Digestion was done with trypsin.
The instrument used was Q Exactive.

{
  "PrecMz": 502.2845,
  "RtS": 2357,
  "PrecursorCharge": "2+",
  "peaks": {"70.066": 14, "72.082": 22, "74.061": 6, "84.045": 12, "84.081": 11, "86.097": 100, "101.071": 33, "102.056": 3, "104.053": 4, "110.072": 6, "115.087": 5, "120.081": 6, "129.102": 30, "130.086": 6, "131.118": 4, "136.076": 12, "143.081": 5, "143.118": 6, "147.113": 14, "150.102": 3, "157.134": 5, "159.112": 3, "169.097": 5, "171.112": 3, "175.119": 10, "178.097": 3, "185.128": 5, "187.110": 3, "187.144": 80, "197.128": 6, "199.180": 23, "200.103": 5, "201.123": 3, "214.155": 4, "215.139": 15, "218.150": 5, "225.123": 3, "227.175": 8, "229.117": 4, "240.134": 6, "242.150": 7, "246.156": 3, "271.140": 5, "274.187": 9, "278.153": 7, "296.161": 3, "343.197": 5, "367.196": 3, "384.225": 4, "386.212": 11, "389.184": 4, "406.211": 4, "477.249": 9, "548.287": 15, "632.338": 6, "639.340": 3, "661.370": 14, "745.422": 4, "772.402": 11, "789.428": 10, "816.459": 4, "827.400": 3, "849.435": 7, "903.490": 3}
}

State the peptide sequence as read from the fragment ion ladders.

For the precursor at m/z 502.2845 in charge state 2+, the neutral mass is 1002.554 Da.

y ladder from the C-terminus, baseline water + proton = 19.018:
y1 147.113: +128.095 = K
y2 278.153: +131.040 = M
y3 406.211: +128.058 = Q
y4 477.249: +71.038 = A
y5 548.287: +71.038 = A
y6 661.370: +113.083 = L/I
y7 789.428: +128.058 = Q
From the last y ion to the intact peptide (MH+): 214.13 = a gap (could be L/I + T, in either order)

b series, read from the N-terminus, starting from a proton (1.007):
b2 215.139: +214.132 = a gap (could be L/I + T, in either order)
b3 343.197: +128.058 = Q

What the steps support is {214.132}QLAAQMK; they leave the rest open. Any L could be I.

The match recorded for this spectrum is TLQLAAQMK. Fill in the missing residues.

214.132: TL, 214.132 by calculation
The peptide's calculated mass is 1002.553 Da.

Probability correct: 0.99
Assigned peaks: y_1 at 147.11; y_2 at 278.15; y_3 at 406.21; y_4 at 477.25; y_5 at 548.29; y_6 at 661.37; y_7 at 789.43; b_2 at 215.14; b_3 at 343.20; y_1-H2O at 129.10; y_1-NH3 at 130.09; y_3-NH3 at 389.18; y_7-NH3 at 772.40; b_2-H2O at 197.13; a_1 at 74.06; a_2 at 187.14; internal AA-CO at 115.09; internal AA at 143.08; internal LA-CO at 157.13; internal LA at 185.13; internal AQ at 200.10; internal LQ-CO at 214.16; internal LQ at 242.15; internal AAQ at 271.14; internal QLAA at 384.23; imm(Q-NH3) at 84.05; imm(K-NH3) at 84.08; imm(L/I) at 86.10; imm(Q) at 101.07; imm(M) at 104.05